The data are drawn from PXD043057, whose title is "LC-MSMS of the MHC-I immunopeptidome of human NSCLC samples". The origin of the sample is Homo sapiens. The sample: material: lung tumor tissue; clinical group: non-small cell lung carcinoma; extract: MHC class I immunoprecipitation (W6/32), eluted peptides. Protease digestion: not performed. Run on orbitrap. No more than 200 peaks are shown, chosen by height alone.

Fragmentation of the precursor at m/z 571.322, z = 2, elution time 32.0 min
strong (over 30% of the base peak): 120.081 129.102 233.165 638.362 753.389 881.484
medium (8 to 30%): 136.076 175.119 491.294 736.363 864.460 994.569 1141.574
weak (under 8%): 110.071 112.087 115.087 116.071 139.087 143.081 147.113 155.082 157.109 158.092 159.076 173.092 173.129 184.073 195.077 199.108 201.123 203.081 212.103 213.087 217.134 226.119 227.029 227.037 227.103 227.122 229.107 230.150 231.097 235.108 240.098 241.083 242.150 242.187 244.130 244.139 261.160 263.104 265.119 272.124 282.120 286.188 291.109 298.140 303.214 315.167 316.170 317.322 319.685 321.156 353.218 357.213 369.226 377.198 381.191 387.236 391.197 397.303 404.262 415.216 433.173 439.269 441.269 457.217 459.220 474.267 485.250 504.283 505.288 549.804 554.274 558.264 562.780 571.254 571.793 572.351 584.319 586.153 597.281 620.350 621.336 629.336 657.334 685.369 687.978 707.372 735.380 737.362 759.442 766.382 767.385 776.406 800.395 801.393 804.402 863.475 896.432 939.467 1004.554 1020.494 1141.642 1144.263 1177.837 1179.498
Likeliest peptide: FLKDFSTKR (confidence 0.99)
Mods: none
Elemental formula: C53H84N14O14
Monoisotopic mass: 1140.6291 Da
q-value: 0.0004
From protein: Collagen alpha-3(VI) chain (COL6A3, P12111)
Species: Homo sapiens
Labelled peaks: 112.087 = imm R-NH3 | 120.081 = imm F | 157.109 = y1-H2O | 158.092 = y1-NH3 | 175.119 = y1 | 230.150 = internal TK | 233.165 = a2 | 235.108 = internal FS | 242.187 = internal LK | 244.130 = b4-NH3^2 | 261.160 = b2 | 263.104 = internal DF | 286.188 = y2-NH3 | 303.214 = y2 | 319.685 = y5^2 | 357.213 = internal LKD | 377.198 = y6^2 | 387.236 = y3-NH3 | 391.197 = internal KDF | 404.262 = y3 | 474.267 = y4-NH3 | 491.294 = y4 | 504.283 = b4 | 505.288 = b4 iso1 | 620.350 = y5-H2O | 621.336 = y5-NH3 | 638.362 = y5 | 735.380 = y6-H2O | 736.363 = y6-NH3 | 737.362 = y6-NH3 iso1 | 753.389 = y6 | 863.475 = y7-H2O | 864.460 = y7-NH3 | 881.484 = y7 | 994.569 = y8 | 1141.642 = parent